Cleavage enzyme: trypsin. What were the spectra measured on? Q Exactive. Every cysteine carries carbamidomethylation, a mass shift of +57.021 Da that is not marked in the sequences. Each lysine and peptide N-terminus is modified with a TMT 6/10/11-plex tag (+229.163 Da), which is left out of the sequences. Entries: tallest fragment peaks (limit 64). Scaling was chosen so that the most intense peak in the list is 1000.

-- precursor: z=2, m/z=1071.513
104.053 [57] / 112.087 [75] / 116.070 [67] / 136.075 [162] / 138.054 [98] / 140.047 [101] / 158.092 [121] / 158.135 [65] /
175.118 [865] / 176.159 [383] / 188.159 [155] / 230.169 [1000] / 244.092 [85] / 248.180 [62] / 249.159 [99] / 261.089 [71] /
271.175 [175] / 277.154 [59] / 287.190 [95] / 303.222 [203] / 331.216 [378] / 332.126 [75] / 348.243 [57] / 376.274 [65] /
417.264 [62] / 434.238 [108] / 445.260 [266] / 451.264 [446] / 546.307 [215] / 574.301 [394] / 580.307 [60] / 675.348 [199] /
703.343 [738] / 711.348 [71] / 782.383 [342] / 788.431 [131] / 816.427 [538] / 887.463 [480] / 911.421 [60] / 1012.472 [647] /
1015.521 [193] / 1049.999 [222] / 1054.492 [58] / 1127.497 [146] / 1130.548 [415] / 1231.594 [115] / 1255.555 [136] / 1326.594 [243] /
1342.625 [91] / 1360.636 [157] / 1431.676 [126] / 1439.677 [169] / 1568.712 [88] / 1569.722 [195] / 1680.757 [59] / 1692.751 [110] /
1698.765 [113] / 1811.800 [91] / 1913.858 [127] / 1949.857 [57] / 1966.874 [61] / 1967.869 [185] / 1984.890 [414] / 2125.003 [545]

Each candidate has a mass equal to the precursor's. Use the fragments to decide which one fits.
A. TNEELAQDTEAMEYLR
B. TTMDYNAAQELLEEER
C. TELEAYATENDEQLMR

Choose A, TNEELAQDTEAMEYLR. Matched fragment ions of the b and y series: 24 for A, 3 for B and 3 for C.

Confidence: 0.99
Peak annotations: 175.12 is y(1) | 451.26 is y(3) | 580.31 is y(4) | 711.35 is y(5) | 782.38 is y(6) | 911.42 is y(7) | 1012.47 is y(8) | 1127.50 is y(9) | 1255.56 is y(10) | 1326.59 is y(11) | 1439.68 is y(12) | 1568.71 is y(13) | 1811.80 is y(15) | 331.22 is b(1) | 445.26 is b(2) | 574.30 is b(3) | 703.34 is b(4) | 816.43 is b(5) | 887.46 is b(6) | 1015.52 is b(7) | 1130.55 is b(8) | 1231.59 is b(9) | 1360.64 is b(10) | 1431.68 is b(11) | 158.09 is y(1)-NH3 | 271.18 is y(2)-NH3 | 434.24 is y(3)-NH3 | 1342.63 is b(10)-H2O | 303.22 is a(1) | 417.26 is a(2) | 546.31 is a(3) | 675.35 is a(4) | 788.43 is a(5) | 244.09 is NE internal | 249.16 is YL-CO internal | 261.09 is ME internal | 277.15 is YL internal | 332.13 is EAM internal | 104.05 is imm M | 112.09 is imm R-NH3 | 136.08 is imm Y | 230.17 is intact tag